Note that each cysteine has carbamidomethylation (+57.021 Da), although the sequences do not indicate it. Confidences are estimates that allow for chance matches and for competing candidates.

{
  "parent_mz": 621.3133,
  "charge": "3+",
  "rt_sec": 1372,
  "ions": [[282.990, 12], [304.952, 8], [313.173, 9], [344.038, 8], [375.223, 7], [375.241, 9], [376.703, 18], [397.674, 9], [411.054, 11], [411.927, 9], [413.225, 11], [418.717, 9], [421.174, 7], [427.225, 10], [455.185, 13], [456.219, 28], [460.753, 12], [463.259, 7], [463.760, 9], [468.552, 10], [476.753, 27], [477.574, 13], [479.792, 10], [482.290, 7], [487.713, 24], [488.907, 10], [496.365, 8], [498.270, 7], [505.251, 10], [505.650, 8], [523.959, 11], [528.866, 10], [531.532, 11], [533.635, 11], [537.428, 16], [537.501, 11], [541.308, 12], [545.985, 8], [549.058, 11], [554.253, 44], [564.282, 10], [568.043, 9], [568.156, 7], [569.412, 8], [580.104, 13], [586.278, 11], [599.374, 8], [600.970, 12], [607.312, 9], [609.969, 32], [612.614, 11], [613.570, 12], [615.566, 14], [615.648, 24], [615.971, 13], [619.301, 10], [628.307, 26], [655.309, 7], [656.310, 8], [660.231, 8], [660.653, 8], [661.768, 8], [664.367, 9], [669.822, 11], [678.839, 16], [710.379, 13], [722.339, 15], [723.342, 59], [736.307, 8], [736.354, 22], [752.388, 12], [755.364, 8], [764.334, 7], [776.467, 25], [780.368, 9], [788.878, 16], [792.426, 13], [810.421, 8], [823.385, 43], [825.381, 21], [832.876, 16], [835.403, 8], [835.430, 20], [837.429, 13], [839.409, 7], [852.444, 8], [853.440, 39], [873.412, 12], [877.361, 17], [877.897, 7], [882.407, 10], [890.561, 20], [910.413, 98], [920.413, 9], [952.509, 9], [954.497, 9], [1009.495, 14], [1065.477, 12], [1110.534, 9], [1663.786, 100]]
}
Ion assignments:
- 375.223: y3
- 607.312: y5
- 722.339: y6
- 823.385: y7
- 910.413: y8
- 1009.495: y9
- 505.251: y9++
- 1110.534: y10
- 669.822: y12++
- 788.878: y14++
- 1663.786: y15
- 752.388: b7
- 376.703: b7++
- 853.440: b8
- 427.225: b8++
- 952.509: b9
- 476.753: b9++
- 628.307: b12++
- 678.839: b13++
- 780.368: y14-NH3++
- 873.412: y16-NH3++
- 835.430: b8-H2O
- 619.301: b12-H2O++
- 455.185: internal STHE
Best hit: VVSTHEVTVSTDTMLDK (very high)
Formula: C78H132N20O30S; Mass error: +2.2 ppm; Backbone bonds with an ion: 11 of 16; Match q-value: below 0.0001; Protein: DJ-1 family protein (Amuc_0946, B2UQP3); Taxon: Akkermansia muciniphila; Neutral mass: 1860.918 Da

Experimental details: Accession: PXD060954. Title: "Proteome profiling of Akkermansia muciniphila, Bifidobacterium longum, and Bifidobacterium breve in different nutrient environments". Biological source: Akkermansia muciniphila ATCC BAA-835. Sample details: strain: ATCC BAA-835; treatment: monoculture; medium: BHI base medium; material: cell pellet; time: 24 h. The peptides come from proteins digested with trypsin. The instrument in this experiment was timsTOF Pro.